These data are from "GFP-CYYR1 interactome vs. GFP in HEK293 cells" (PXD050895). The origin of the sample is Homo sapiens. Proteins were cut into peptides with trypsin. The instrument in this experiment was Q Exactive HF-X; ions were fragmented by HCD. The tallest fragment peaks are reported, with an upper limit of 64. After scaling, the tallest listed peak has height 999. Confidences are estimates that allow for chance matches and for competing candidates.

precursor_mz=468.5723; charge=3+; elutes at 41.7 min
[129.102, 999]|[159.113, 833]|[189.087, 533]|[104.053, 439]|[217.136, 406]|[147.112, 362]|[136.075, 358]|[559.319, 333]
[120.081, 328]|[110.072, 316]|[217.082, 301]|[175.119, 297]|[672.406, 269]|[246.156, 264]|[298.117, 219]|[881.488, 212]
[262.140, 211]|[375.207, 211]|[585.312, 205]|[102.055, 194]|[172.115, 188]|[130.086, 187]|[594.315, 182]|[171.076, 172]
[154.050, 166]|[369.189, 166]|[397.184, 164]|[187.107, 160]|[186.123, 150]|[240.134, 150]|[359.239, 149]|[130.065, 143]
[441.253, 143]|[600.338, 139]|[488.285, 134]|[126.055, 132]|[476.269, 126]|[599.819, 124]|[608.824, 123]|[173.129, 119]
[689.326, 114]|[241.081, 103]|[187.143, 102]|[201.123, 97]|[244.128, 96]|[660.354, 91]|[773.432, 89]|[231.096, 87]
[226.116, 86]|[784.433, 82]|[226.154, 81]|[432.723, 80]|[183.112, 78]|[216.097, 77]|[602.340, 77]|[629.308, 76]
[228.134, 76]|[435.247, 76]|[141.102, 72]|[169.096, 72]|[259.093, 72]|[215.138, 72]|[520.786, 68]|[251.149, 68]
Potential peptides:
#1 SEEEEKLAELAR - 0.99
Mods: none
Calculated monoisotopic mass: 1402.6940 Da
Mass error: +0.8 ppm
Share of listed intensity explained: 24%
Bond coverage: 7 of 11
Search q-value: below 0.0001
From protein: HAUS augmin-like complex subunit 7 (HAUS7, Q99871)
Taxon: Homo sapiens
Stretches of unproven order: S1-E2, E3-K6
Peak identities: 102.055: immonium E | 175.119: y1 | 189.087: a2 | 217.082: b2 | 246.156: y2 | 359.239: y3 | 488.285: y4 | 520.786: y9-18^2 | 559.319: y5 | 585.312: y10-18^2 | 594.315: y10^2 | 672.406: y6